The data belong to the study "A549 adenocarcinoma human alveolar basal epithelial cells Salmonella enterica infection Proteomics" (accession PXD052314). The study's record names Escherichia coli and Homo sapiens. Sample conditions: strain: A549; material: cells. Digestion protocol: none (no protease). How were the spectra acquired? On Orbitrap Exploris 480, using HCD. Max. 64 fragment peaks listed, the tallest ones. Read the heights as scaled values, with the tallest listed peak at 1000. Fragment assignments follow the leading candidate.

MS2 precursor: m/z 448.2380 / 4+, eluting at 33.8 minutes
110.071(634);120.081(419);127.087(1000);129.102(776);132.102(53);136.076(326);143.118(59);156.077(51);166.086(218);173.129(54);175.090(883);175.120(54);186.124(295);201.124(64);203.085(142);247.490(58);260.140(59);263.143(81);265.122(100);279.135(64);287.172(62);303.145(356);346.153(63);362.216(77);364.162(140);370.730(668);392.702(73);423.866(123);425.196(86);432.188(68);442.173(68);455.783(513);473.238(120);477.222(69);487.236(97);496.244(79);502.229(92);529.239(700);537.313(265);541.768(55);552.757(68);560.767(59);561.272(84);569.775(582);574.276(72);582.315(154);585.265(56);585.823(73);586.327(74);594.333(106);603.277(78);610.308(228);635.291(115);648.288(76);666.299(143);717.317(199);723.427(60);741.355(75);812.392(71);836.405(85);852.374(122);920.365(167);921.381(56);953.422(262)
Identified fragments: 136.08 -> Y immonium; 175.12 -> y1; 247.49 -> y6^3; 362.22 -> y6-NH3^2; 370.73 -> y6^2; 432.19 -> b7-NH3^2; 455.78 -> y8^2; 502.23 -> b4; 537.31 -> y9^2; 574.28 -> b10^2; 585.27 -> b5-H2O; 585.82 -> y10-NH3^2; 586.33 -> y10-NH3^2 iso1; 594.33 -> y10^2; 603.28 -> b5; 717.32 -> b6; 723.43 -> y6-NH3; 920.37 -> b8-NH3
Match: TRDETNYGIPQRALR (0.99)
Modifications: none | Molecular formula: C75H124N26O25 | Calculated mass: 1788.9231 Da | Error: -0.1 ppm | Intensity explained: 25% | Cleavages seen: 7 of 14 | Source protein: Small ribosomal subunit protein RACK1 (RACK1, P63244) | Position in protein: 46-60 | Residues whose order the peaks leave open: T1-E4, G8-I9, Q11-L14